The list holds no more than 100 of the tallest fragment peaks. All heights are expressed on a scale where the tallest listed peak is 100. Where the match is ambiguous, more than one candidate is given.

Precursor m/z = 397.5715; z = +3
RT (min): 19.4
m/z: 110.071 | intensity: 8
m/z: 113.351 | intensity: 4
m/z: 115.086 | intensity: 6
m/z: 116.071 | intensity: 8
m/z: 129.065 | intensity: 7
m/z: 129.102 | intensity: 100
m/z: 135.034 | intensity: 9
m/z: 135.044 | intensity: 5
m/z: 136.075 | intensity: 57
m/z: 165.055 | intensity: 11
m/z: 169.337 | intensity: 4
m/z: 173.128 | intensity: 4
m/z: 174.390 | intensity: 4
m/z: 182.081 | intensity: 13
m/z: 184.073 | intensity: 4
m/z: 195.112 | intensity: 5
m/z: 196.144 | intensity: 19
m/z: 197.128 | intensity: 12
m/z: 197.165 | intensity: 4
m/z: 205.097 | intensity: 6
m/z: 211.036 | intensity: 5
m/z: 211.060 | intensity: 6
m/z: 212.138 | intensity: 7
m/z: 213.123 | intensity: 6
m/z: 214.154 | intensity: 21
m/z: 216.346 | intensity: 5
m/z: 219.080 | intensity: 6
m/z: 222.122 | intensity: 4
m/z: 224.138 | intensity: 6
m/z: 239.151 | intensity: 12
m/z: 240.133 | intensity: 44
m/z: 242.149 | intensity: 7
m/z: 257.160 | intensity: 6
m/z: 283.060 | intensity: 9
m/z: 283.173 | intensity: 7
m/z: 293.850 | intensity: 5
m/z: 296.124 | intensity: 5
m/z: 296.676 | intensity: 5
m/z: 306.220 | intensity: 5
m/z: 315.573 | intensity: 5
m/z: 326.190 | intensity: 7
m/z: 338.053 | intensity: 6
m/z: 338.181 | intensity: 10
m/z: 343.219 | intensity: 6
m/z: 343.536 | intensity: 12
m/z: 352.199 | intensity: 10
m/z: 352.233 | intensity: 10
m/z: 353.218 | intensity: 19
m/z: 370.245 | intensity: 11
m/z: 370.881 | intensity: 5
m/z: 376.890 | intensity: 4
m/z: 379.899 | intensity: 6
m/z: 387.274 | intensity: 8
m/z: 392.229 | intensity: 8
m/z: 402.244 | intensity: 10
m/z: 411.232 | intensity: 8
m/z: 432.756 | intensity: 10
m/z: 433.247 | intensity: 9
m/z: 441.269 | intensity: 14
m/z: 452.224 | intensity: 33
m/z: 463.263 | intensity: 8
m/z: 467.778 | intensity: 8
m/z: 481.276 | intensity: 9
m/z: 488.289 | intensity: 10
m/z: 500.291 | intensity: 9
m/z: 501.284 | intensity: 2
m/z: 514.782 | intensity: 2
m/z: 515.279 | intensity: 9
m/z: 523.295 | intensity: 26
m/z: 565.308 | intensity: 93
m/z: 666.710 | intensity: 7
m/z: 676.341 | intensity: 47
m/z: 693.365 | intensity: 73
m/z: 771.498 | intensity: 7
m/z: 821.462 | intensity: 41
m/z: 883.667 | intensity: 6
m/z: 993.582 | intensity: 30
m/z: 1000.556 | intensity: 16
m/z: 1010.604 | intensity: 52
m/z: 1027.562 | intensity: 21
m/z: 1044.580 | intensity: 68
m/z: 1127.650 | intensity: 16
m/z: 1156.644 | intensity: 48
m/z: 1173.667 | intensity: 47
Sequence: KQIKQLRNY
Match confidence: 99%
Mods: none; Theoretical neutral mass: 1189.6931 Da; Intensity explained: 38%; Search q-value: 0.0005; From protein: Desmoplakin (DSP, P15924); Residues: 883-891; Species: Homo sapiens; Observed mass: 1189.693 Da
Identified fragments:
- Imm-Y, 136.075
- y1, 182.081
- b2-H2O, 239.151
- b2-NH3, 240.133
- b2, 257.160
- y2, 296.124
- b3-H2O, 352.233
- b3-NH3, 353.218
- b3, 370.245
- y6(2+), 411.232
- y3, 452.224
- y7(2+), 467.778
- y8-NH3(2+), 523.295
- y4, 565.308
- y5-NH3, 676.341
- y5, 693.365
- y6, 821.462

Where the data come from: Biological source: Homo sapiens. Conditions of this sample: strain: CAMA-1; material: cell line; health: breast adenocarcinoma (HR+); treatment: abemaciclib. No protease step here; the peptides were measured undigested. The data come from LTQ FT.